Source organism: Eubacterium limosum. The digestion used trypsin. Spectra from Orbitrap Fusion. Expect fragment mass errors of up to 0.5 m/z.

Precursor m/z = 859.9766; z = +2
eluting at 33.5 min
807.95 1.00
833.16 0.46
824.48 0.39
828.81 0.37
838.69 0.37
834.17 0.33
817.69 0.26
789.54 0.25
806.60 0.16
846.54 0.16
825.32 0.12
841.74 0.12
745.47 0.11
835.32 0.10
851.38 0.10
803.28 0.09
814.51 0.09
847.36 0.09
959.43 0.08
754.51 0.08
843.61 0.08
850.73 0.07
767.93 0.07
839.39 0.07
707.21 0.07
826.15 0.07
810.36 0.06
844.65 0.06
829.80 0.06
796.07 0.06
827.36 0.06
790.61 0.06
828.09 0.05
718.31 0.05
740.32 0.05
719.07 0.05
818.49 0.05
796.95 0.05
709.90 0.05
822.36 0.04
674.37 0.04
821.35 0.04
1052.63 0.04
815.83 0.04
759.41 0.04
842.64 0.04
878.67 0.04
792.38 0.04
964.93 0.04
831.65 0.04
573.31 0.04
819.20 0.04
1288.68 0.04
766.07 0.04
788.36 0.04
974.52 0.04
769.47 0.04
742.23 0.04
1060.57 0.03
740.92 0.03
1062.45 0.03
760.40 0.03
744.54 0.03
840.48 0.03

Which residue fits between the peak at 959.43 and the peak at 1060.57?
Observed difference: 101.14. Matching residue: threonine (T). Residue mass: 101.05.

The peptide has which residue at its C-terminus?
Arginine, i.e. R.

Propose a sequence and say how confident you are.
- ALVFGGNTITATDIAVR | very strong, 99%

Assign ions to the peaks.
573.31 y5
674.37 y6
745.47 y7
824.48 y16++
846.54 y8
847.36 y8 isotope
959.43 y9
974.52 b10
1060.57 y10
1288.68 y13

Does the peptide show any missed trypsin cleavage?
None.

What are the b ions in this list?
b10.

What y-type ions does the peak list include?
y5, y6, y7, y8, y9, y10, y13 and y16.

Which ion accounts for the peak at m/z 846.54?
The ion observed at m/z 846.54 is y8. It represents the last 8 residues (TATDIAVR), charge 1+.